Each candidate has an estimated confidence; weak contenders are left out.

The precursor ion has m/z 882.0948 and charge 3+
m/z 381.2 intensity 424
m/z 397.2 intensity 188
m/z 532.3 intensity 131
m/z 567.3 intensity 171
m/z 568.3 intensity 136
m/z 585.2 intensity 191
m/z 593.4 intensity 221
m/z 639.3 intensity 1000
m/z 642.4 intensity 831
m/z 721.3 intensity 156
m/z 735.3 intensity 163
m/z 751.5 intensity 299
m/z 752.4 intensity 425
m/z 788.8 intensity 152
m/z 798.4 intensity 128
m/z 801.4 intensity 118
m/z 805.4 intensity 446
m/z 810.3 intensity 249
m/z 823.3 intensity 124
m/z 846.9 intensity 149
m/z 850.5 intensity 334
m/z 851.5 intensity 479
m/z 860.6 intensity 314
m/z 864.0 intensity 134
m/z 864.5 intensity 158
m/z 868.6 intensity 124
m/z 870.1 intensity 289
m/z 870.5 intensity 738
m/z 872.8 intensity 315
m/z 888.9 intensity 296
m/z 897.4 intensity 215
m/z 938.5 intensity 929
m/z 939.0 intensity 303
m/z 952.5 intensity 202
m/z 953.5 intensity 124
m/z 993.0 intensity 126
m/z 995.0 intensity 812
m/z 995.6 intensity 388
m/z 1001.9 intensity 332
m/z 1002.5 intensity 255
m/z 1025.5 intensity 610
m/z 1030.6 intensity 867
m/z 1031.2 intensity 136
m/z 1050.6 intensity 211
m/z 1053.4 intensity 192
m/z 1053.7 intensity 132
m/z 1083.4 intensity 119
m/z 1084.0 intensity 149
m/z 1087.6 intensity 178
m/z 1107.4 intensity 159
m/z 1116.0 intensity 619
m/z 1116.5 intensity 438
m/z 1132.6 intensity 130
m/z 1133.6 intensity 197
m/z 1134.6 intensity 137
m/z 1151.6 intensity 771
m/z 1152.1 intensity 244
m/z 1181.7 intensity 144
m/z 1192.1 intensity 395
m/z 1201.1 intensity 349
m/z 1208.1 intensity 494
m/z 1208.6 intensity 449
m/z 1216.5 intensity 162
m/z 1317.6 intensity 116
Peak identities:
m/z 381.2: y3
m/z 397.2: b4-NH3
m/z 567.3: b6-H2O
m/z 585.2: b6
m/z 593.4: y5
m/z 721.3: y7
m/z 735.3: y13++
m/z 751.5: b8-H2O
m/z 850.5: b9-H2O
m/z 860.6: y15++
m/z 868.6: b9
m/z 888.9: y16++
m/z 938.5: y17++
m/z 995.0: y18++
m/z 1030.6: y19++
m/z 1050.6: y10
m/z 1083.4: b21++
m/z 1087.6: y20++
m/z 1116.0: y21++
m/z 1132.6: b22++
m/z 1151.6: y22++
m/z 1181.7: y11
m/z 1201.1: b23++
m/z 1208.1: y23++
m/z 1317.6: b13-H2O
Top hit: QTIAGNALVGSYC[+57.0215]QMSNQGALVHPK (0.99)
Modifications: carbamidomethylation on C13; Mass error: -10.3 ppm; Share of listed intensity explained: 43%; Protein's organism: Prymnesium parvum; Residues whose order the peaks leave open: Q1-T2, S11-Y12, C13-Q14, S16-Q18, G19-A20, P24-K25

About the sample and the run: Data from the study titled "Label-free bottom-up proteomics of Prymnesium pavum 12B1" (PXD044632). The sample was taken from Prymnesium parvum. Experimental condition: strain: 12B1; material: lyophilized cell pellet; extract: tryptic peptides (urea/SDS lysate). Proteolysis: trypsin. The instrument in this experiment was Orbitrap Fusion; ions were fragmented by CID. Fragments were measured at unit resolution, so match them within 0.5 m/z.